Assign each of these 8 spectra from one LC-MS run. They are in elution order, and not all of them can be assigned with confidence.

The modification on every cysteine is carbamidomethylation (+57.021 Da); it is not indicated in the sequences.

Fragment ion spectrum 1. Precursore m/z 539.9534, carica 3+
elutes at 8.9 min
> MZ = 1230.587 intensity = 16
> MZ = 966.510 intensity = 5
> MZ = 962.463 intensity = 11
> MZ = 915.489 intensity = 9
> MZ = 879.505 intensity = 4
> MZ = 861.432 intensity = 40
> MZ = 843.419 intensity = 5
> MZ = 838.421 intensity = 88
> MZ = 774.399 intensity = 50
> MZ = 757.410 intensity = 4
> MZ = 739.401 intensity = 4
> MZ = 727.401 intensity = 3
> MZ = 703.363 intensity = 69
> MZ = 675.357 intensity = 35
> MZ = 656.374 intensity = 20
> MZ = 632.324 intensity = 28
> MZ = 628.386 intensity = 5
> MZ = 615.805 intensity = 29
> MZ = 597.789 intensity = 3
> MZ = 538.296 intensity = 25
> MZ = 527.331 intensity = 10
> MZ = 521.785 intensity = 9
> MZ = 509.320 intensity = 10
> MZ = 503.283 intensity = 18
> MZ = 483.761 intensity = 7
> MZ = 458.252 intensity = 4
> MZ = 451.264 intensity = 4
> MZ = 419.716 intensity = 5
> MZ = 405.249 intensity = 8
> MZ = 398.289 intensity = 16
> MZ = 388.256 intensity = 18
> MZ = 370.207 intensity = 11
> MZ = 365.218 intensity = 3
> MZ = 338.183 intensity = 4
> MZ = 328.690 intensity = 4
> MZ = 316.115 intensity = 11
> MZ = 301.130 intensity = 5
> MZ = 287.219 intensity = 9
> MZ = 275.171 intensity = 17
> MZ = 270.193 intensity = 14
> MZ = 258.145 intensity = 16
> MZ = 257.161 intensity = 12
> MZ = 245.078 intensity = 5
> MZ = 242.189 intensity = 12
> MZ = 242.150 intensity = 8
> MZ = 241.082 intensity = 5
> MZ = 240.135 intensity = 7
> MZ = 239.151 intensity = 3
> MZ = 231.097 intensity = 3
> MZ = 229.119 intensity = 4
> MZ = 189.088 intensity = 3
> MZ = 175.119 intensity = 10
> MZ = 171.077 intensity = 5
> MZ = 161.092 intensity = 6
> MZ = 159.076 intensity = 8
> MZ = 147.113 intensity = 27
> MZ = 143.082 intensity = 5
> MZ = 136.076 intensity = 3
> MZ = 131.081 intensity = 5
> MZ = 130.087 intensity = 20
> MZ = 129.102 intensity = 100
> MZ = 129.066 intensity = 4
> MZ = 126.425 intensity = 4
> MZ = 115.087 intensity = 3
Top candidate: none found
Some peaks fit a peptide that may have been co-isolated: LKYHSYLR/2 at m/z 540.30, with y1 = 175.12, b3 = 405.25, y3 = 451.26, y4 = 538.30, y5 = 675.36, y6 = 838.42, y7 = 966.51

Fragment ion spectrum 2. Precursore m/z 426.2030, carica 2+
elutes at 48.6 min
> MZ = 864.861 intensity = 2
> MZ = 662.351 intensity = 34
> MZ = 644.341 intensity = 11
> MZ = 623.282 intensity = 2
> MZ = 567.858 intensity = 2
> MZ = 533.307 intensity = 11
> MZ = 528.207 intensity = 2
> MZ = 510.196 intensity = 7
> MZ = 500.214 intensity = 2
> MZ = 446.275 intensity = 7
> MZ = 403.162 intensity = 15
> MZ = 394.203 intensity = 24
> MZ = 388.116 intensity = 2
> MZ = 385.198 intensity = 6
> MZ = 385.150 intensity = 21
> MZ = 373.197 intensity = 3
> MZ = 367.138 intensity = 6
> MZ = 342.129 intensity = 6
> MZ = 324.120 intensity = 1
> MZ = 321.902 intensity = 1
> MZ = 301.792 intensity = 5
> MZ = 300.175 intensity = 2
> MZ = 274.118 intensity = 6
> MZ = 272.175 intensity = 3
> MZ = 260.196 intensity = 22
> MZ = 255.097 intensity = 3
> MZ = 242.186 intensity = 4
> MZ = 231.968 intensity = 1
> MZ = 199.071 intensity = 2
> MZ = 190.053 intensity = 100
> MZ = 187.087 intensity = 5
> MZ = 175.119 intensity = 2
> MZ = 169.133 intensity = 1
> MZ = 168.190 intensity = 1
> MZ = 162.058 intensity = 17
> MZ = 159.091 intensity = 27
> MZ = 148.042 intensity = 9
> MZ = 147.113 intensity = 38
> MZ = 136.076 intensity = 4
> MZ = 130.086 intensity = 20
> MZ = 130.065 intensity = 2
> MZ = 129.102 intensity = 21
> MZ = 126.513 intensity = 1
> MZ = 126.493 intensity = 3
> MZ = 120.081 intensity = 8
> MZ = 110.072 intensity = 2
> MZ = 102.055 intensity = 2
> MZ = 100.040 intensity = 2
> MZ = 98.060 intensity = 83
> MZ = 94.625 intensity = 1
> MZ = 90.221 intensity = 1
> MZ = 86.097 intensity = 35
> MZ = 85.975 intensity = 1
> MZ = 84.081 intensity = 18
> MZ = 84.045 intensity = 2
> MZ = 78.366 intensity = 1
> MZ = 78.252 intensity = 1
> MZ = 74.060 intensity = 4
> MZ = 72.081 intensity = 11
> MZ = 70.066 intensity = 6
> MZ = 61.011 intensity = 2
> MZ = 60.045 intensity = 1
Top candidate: none found

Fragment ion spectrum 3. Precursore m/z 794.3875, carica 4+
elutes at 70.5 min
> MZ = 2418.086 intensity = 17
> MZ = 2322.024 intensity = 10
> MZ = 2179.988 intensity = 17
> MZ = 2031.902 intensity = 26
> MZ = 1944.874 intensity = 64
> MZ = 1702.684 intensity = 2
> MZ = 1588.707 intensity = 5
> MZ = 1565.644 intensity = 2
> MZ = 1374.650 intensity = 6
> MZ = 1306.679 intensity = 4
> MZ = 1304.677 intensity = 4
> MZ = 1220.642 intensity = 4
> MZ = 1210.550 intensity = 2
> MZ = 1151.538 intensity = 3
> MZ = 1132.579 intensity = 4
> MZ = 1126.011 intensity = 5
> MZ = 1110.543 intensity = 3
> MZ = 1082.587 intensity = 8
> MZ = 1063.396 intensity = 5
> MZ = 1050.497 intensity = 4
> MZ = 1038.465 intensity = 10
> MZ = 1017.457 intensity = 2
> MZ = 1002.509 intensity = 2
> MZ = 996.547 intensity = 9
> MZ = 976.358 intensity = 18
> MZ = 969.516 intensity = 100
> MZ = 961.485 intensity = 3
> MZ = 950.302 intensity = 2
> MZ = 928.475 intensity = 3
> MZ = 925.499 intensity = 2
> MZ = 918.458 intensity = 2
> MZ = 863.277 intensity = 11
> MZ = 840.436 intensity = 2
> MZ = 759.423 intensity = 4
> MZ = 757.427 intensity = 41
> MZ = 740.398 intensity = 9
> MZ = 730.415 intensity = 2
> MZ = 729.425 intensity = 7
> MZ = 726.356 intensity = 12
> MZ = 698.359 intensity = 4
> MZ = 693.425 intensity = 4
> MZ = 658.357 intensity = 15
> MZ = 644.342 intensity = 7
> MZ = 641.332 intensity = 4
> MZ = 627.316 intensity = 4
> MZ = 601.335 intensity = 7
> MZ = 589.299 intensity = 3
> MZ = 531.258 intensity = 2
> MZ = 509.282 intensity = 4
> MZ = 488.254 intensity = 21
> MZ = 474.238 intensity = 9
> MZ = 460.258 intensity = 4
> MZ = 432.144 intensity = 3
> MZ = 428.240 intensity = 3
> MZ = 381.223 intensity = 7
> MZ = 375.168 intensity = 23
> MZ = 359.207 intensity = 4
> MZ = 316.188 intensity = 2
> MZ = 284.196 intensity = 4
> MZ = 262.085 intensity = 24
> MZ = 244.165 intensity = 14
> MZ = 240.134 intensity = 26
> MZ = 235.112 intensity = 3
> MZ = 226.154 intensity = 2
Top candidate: unidentified

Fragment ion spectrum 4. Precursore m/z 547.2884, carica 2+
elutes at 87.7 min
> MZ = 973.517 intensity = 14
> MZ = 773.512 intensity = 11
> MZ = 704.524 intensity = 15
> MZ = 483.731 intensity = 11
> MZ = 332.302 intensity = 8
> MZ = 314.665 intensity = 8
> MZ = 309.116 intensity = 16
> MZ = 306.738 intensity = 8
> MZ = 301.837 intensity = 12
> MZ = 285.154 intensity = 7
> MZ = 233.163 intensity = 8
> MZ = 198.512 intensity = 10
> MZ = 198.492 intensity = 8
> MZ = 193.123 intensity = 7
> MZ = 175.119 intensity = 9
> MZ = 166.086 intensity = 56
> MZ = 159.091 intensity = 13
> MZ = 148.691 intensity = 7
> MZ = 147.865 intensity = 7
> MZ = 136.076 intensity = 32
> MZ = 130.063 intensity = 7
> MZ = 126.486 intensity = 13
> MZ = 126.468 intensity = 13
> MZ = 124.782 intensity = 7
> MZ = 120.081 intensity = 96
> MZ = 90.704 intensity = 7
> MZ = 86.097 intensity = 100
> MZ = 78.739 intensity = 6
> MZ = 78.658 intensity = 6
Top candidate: unknown

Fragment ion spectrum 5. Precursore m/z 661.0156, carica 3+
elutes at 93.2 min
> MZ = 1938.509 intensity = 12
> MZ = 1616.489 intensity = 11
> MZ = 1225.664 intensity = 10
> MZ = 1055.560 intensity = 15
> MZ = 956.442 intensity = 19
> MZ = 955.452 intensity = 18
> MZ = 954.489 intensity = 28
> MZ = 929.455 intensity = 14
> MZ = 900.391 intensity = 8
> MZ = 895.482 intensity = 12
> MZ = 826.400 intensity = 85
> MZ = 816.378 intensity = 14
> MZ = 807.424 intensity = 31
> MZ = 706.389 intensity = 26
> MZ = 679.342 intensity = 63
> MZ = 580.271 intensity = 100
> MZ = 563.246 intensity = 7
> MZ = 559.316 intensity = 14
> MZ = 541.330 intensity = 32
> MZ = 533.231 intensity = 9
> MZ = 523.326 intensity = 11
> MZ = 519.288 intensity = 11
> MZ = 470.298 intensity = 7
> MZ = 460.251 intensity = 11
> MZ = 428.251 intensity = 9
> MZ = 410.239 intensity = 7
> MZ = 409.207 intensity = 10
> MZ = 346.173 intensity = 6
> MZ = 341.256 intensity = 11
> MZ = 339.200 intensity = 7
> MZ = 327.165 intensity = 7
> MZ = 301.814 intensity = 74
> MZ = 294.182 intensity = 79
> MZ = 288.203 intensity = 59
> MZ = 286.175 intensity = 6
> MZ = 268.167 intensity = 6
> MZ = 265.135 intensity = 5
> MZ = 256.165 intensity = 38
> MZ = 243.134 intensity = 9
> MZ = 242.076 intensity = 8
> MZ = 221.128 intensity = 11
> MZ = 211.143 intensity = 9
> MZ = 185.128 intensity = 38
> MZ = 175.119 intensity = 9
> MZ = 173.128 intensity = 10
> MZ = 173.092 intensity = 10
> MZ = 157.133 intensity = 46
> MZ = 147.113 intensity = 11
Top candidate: no reliable match

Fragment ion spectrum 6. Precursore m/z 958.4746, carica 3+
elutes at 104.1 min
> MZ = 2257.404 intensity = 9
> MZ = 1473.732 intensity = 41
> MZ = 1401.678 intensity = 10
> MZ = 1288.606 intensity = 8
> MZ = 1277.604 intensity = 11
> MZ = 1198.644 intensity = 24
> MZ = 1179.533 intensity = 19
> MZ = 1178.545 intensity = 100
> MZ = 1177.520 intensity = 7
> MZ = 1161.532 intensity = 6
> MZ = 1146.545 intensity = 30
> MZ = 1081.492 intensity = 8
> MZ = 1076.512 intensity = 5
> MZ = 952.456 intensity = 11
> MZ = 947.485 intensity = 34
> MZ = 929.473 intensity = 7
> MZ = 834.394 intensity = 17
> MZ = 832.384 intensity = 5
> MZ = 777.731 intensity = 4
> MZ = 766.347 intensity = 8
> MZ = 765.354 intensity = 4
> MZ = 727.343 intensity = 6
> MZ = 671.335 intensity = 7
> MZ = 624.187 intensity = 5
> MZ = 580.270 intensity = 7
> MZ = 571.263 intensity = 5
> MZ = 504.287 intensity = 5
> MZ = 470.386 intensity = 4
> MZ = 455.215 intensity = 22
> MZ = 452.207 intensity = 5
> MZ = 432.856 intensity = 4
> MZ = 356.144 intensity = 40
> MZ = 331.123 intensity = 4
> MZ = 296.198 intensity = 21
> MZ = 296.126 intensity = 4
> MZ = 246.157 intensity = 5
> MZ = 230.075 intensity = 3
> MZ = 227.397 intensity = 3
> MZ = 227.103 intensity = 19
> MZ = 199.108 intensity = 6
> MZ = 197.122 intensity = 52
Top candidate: not identified

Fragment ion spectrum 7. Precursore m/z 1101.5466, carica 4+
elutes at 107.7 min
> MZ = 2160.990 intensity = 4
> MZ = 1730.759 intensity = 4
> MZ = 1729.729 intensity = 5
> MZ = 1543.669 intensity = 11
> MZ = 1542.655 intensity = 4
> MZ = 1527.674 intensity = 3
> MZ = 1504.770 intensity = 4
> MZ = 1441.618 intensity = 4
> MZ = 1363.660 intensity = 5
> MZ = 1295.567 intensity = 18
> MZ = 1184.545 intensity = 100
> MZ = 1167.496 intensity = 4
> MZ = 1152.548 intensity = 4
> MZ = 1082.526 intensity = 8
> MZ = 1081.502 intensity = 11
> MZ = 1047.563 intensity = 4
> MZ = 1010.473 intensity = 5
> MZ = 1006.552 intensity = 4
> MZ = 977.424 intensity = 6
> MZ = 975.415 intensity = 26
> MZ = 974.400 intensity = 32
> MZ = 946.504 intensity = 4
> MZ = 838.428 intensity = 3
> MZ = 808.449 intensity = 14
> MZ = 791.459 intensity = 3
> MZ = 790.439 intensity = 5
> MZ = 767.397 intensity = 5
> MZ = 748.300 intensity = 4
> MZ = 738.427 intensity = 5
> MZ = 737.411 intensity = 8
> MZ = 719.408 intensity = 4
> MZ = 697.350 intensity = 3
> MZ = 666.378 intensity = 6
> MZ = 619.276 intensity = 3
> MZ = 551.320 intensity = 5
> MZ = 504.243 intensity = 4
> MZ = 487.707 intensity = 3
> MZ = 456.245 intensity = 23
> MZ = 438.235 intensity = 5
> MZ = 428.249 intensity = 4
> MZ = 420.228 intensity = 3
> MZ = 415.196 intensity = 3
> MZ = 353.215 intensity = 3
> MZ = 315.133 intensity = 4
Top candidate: no reliable match

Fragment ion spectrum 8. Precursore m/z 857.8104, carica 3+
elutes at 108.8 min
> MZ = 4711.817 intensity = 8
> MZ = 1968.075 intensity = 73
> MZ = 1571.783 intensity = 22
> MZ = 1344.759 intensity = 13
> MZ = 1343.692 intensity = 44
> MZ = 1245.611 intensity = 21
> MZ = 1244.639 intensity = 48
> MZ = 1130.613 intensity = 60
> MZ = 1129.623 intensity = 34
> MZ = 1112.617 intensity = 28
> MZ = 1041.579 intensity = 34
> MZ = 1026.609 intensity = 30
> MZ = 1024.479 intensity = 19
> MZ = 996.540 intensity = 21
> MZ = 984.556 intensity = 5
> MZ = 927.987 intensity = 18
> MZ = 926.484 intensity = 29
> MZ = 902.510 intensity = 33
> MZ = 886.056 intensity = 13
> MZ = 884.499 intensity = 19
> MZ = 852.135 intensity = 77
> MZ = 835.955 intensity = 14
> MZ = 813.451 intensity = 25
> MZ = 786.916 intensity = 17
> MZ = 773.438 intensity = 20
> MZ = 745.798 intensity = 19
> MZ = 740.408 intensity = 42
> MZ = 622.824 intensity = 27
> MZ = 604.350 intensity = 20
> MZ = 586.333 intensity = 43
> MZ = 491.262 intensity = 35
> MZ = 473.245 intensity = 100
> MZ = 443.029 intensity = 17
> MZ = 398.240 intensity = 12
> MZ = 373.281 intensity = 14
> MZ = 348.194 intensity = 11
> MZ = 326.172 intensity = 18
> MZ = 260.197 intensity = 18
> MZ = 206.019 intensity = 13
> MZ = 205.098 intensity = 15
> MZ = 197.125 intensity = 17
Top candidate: SM[+15.9949]LLRGVQMPTPALTRSDIDILK [0.55]
Peak labels: y2 = 260.20, y3 = 373.28, b7 = 773.44, y15 2+ = 835.96, precursor-NH3 3+ = 852.14, y20 2+ = 1112.62

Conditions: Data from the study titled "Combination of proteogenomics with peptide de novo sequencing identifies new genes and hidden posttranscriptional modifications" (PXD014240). The sample originates from Sordaria macrospora. Mycelium ground in liquid nitrogen, buffer extraction, ethanol precipitation, trypsin or GluC digestion; fractionated peptides on Ultimate 3000 nanoLC with Q Exactive HF, or unfractionated on Orbitrap Fusion Lumos for label-free quantification and PRM; PEAKS searches. Conditions of this sample: strain: R19027 (wild type); genotype: wild type; genome: PRJNA391581; material: mycelium; time: 7 days; medium: BMM liquid medium; method: trypsin digestion, pH 8. Protease used: trypsin.